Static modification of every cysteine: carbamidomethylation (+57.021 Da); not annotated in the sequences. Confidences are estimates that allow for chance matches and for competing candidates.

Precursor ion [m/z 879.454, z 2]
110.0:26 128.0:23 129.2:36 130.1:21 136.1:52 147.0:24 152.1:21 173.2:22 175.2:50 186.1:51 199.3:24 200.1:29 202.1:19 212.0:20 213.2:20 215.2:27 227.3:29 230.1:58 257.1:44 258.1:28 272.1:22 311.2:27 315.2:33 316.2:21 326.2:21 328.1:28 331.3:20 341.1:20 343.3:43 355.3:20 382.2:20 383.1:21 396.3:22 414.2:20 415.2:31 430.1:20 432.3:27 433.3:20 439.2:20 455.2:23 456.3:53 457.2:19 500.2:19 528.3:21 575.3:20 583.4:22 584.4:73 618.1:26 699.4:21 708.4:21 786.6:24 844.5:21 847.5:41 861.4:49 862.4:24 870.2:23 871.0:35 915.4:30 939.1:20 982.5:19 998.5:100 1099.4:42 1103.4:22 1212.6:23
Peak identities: y1 = 175.2, b2 = 186.1, b3 = 257.1, b4-NH3 = 311.2, b4 = 328.1, b5 = 415.2, y4 = 456.3, y4 iso1 = 457.2, y5 = 584.4, y6 = 699.4, y8 = 982.5
Best match: NAAASM[+15.9949]ITPWDKPAIR (0.65) or NAAASMITPW[+15.9949]DKPAIR (0.30)
Protein: Putative major capsid protein (SPN3US_0075, G5DEG8)
Position in protein: 514-529

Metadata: Derived from Salmonella phage SPN3US. Conditions of this sample: material: cells; medium: M9CA medium with glucose. The protease used was trypsin. The data come from Orbitrap Fusion Lumos. Fragment m/z values are accurate only to about 0.5.